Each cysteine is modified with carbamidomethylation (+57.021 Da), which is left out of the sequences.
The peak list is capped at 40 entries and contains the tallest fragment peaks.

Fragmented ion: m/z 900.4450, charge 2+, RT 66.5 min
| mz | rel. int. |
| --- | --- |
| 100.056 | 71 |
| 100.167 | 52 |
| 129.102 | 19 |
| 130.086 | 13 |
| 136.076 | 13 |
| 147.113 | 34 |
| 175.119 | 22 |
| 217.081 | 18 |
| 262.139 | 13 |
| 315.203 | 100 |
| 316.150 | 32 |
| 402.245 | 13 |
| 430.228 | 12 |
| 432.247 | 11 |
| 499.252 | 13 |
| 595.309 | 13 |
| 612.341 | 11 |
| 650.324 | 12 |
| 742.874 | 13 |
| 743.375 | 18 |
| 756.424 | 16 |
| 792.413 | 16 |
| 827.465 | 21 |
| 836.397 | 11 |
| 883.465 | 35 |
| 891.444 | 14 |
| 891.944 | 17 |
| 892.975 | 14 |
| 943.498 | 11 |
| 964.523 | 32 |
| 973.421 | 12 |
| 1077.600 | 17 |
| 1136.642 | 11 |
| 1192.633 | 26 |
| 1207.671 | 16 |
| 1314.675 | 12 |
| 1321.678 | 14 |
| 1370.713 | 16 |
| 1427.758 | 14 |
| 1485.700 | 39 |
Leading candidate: TDVYEN[Deamidated]LHAAGVVDPAK
Assignment confidence: confident
PTMs: deamidation on N6
Calculated monoisotopic mass: 1798.8737 Da
Precursor error: +0.9 ppm
Cleavages seen: 11 of 16
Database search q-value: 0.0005
Annotated peaks: 315.203 y3, 1485.700 b14, 147.113 y1, 964.523 y10, 316.150 b3, 1192.633 y12, 827.465 y9, 129.102 y1-H2O, 217.081 b2, 743.375 y14++ isotope, 891.944 precursor-H2O++ isotope, 1077.600 y11, 756.424 y8, 792.413 y15++, 891.444 precursor-H2O++, 1321.678 y13, 742.874 y14++, 136.076 Y immonium, 130.086 y1-NH3, 973.421 b8, 430.228 y4

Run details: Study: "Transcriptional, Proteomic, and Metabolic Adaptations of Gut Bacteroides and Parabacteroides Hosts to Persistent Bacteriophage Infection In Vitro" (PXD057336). Proteolytic enzyme: trypsin. The measurements used Orbitrap Exploris 480 as the mass spectrometer and HCD for fragmentation.